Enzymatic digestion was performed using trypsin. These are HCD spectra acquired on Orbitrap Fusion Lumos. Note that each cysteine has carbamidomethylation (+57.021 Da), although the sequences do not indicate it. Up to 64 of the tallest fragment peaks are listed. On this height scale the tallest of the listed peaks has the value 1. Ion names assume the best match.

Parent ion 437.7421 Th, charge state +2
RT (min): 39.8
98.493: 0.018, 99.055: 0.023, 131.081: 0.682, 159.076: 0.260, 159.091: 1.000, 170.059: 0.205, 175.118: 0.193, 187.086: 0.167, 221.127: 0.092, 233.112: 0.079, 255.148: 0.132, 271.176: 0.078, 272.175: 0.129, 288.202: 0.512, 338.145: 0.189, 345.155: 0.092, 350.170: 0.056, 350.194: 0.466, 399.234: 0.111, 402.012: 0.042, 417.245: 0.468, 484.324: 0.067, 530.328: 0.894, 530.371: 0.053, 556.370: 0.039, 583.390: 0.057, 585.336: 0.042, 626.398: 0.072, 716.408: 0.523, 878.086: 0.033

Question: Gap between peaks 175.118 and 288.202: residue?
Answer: A residue mass of 113.084, that of leucine or isoleucine (L/I), matches the observed gap of 113.084.

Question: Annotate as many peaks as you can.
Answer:
ion	m/z
a2	131.081
b2	159.076
imm. W	159.091
y1	175.118
y2-NH3	271.176
y2	288.202
b3	345.155
y5-NH3 2+	350.194
y3-H2O	399.234
y3	417.245
y4	530.328
y5	716.408

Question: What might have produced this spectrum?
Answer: SAWLEIR
Probability: 98%

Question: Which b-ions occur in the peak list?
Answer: b2 and b3.

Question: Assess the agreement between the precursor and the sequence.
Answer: The m/z calculates to 437.7427, so the error is -1.4 ppm.

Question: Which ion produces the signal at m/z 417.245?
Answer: The ion observed at m/z 417.245 is y3. It represents the last 3 residues (EIR), charge 1+.